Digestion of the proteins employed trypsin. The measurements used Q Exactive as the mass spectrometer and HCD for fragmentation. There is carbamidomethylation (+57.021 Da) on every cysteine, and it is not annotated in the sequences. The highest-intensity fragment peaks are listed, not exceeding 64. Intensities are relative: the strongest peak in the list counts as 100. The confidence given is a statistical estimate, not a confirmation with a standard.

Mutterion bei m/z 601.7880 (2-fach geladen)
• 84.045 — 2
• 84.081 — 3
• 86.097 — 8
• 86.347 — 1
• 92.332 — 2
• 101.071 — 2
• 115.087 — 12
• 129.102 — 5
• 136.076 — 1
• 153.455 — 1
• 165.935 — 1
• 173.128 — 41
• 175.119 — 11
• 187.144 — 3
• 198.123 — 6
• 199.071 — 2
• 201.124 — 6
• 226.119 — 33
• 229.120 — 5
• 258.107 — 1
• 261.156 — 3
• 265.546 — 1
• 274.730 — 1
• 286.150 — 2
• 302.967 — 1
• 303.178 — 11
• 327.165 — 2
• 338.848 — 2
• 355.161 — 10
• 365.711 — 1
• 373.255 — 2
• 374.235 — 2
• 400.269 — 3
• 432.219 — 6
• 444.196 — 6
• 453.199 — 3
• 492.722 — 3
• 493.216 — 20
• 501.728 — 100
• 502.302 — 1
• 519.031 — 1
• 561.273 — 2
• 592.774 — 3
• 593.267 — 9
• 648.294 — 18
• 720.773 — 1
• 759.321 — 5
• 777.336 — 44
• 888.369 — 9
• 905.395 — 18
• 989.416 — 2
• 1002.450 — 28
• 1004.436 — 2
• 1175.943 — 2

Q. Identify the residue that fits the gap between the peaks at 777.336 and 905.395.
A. The two peaks differ by 128.059; this matches glutamine (Q), residue mass 128.059.

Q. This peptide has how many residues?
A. Its length is 10 residues.

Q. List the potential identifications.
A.
#1 SLPQESEEQR, 99%

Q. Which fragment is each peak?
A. Imm-E-H2O = 84.05, Imm-L/I = 86.10, Imm-Q = 101.07, a2 = 173.13, y1 = 175.12, internal PQ-CO = 198.12, b2 = 201.12, internal PQ = 226.12, internal QE = 258.11, y2-NH3 = 286.15, y2 = 303.18, internal PQE = 355.16, y3 = 432.22, y7-H2O²⁺ = 444.20, y7²⁺ = 453.20, y8-H2O²⁺ = 492.72, y8-NH3²⁺ = 493.22, y8²⁺ = 501.73, prec-H2O²⁺ = 592.77, prec-NH3²⁺ = 593.27, y5 = 648.29, y6-H2O = 759.32, y6 = 777.34, y7-NH3 = 888.37, y7 = 905.40, y8 = 1002.45

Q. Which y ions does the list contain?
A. y1, y2, y3, y5, y6, y7 and y8.

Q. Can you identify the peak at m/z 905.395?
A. The peak at m/z 905.395 is y7: the last 7 residues (QESEEQR), charge 1+.

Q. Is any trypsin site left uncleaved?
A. There are none.

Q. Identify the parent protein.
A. DDRGK domain-containing protein 1 (Ddrgk1, Q80WW9), residues 51 to 60.